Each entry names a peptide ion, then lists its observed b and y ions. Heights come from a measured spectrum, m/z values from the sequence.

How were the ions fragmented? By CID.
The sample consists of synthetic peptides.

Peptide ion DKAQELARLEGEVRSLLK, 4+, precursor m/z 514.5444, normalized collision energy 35
m/z 147.11 (1) = y1
m/z 187.14 (1) = y3++
m/z 222.12 (1) = b4++
m/z 239.17 (1) = y6+++
m/z 244.13 (6) = b2
m/z 260.20 (1) = y2
m/z 282.18 (1) = y7+++
m/z 286.64 (1) = b5++
m/z 304.83 (1) = b8+++
m/z 315.17 (4) = b3
m/z 342.53 (1) = b9+++
m/z 343.18 (1) = b6++
m/z 344.20 (1) = y9+++
m/z 358.24 (100) = y6++
m/z 373.28 (1) = y3
m/z 385.54 (1) = b10+++
m/z 422.77 (1) = y7++
m/z 433.93 (1) = y11+++
m/z 443.22 (2) = b4
m/z 447.57 (1) = b12+++
m/z 451.28 (12) = y8++
m/z 457.61 (5) = y12+++
m/z 460.31 (1) = y4
m/z 480.59 (1) = b13+++
m/z 495.30 (29) = y13+++
m/z 532.62 (4) = b14+++
m/z 538.32 (8) = y14+++
m/z 561.63 (4) = b15+++
m/z 572.27 (6) = b5
m/z 572.34 (6) = y10++
m/z 577.81 (5) = b10++
m/z 599.33 (25) = b16+++
m/z 616.41 (1) = y5
m/z 637.02 (55) = b17+++
m/z 647.38 (4) = y17+++
m/z 650.39 (6) = y11++
m/z 670.84 (47) = b12++
m/z 685.35 (1) = b6
m/z 685.91 (6) = y12++
m/z 715.48 (1) = y6
m/z 720.38 (1) = b13++
m/z 742.45 (7) = y13++
m/z 756.39 (1) = b7
m/z 798.43 (11) = b14++
m/z 806.97 (18) = y14++
m/z 841.94 (1) = b15++
m/z 844.53 (1) = y7
m/z 871.00 (1) = y15++
m/z 898.49 (13) = b16++
m/z 901.55 (1) = y8
m/z 912.49 (1) = b8
m/z 970.57 (1) = y17++
m/z 1025.57 (1) = b9
m/z 1030.59 (1) = y9
m/z 1143.67 (1) = y10
m/z 1154.62 (1) = b10
m/z 1340.68 (1) = b12

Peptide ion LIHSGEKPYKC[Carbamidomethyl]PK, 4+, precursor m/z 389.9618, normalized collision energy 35
m/z 147.11 (1) = y1
m/z 178.10 (1) = y4+++
m/z 182.62 (1) = b3++
m/z 202.60 (1) = y3++
m/z 226.14 (1) = b4++
m/z 227.18 (4) = b2
m/z 232.46 (1) = y5+++
m/z 244.17 (1) = y2
m/z 254.65 (1) = b5++
m/z 255.81 (1) = b7+++
m/z 266.65 (1) = y4++
m/z 288.16 (1) = b8+++
m/z 307.51 (1) = y7+++
m/z 319.17 (1) = b6++
m/z 342.52 (1) = b9+++
m/z 348.18 (1) = y5++
m/z 350.52 (1) = y8+++
m/z 364.23 (4) = b3
m/z 369.53 (3) = y9+++
m/z 385.22 (1) = b10+++
m/z 396.71 (6) = y6++
m/z 398.54 (5) = y10+++
m/z 404.20 (2) = y3
m/z 438.56 (39) = b11+++
m/z 444.22 (74) = y11+++
m/z 451.27 (1) = b4
m/z 460.75 (4) = y7++
m/z 470.91 (3) = b12+++
m/z 481.92 (100) = y12+++
m/z 508.29 (1) = b5
m/z 513.27 (1) = b9++
m/z 525.28 (1) = y8++
m/z 532.29 (1) = y4
m/z 553.79 (5) = y9++
m/z 577.32 (1) = b10++
m/z 597.30 (21) = y10++
m/z 637.33 (1) = b6
m/z 657.34 (1) = b11++
m/z 665.83 (1) = y11++
m/z 695.35 (1) = y5
m/z 722.37 (1) = y12++
m/z 765.43 (1) = b7
m/z 792.41 (1) = y6
m/z 920.50 (1) = y7

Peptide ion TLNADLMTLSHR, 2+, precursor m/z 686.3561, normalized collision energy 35
m/z 215.14 (4) = b2
m/z 312.18 (13) = y2
m/z 329.18 (7) = b3
m/z 399.21 (37) = y3
m/z 400.22 (15) = b4
m/z 429.24 (5) = y7++
m/z 486.75 (6) = y8++
m/z 512.29 (22) = y4
m/z 515.25 (18) = b5
m/z 522.27 (13) = y9++
m/z 579.29 (100) = y10++
m/z 599.30 (5) = b11++
m/z 613.34 (59) = y5
m/z 628.33 (20) = b6
m/z 635.83 (16) = y11++
m/z 744.38 (58) = y6
m/z 759.37 (7) = b7
m/z 857.47 (44) = y7
m/z 860.42 (7) = b8
m/z 972.49 (53) = y8
m/z 973.50 (18) = b9
m/z 1043.53 (26) = y9
m/z 1060.53 (2) = b10
m/z 1157.57 (32) = y10
m/z 1197.59 (5) = b11

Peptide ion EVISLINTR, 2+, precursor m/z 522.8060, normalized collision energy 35
m/z 175.12 (2) = y1
m/z 229.12 (15) = b2
m/z 252.15 (1) = y4++
m/z 276.17 (9) = y2
m/z 308.69 (1) = y5++
m/z 342.20 (8) = b3
m/z 352.21 (3) = y6++
m/z 390.21 (76) = y3
m/z 408.75 (38) = y7++
m/z 429.23 (5) = b4
m/z 458.28 (1) = y8++
m/z 503.29 (100) = y4
m/z 542.32 (10) = b5
m/z 616.38 (26) = y5
m/z 655.40 (7) = b6
m/z 703.41 (62) = y6
m/z 769.45 (1) = b7
m/z 816.49 (29) = y7
m/z 870.49 (1) = b8
m/z 915.56 (1) = y8

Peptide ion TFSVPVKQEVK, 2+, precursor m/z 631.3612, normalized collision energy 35
m/z 246.18 (9) = y2
m/z 249.12 (10) = b2
m/z 316.19 (1) = y5++
m/z 336.16 (6) = b3
m/z 365.73 (1) = y6++
m/z 375.22 (1) = y3
m/z 414.25 (15) = y7++
m/z 435.22 (2) = b4
m/z 444.25 (1) = b8++
m/z 463.79 (4) = y8++
m/z 503.28 (4) = y4
m/z 507.30 (15) = y9++
m/z 508.77 (1) = b9++
m/z 532.28 (1) = b5
m/z 558.31 (1) = b10++
m/z 580.84 (3) = y10++
m/z 730.45 (2) = y6
m/z 759.44 (1) = b7
m/z 827.50 (100) = y7
m/z 887.50 (1) = b8
m/z 926.57 (6) = y8
m/z 1013.60 (19) = y9
m/z 1016.54 (20) = b9
m/z 1115.61 (7) = b10
m/z 1160.67 (1) = y10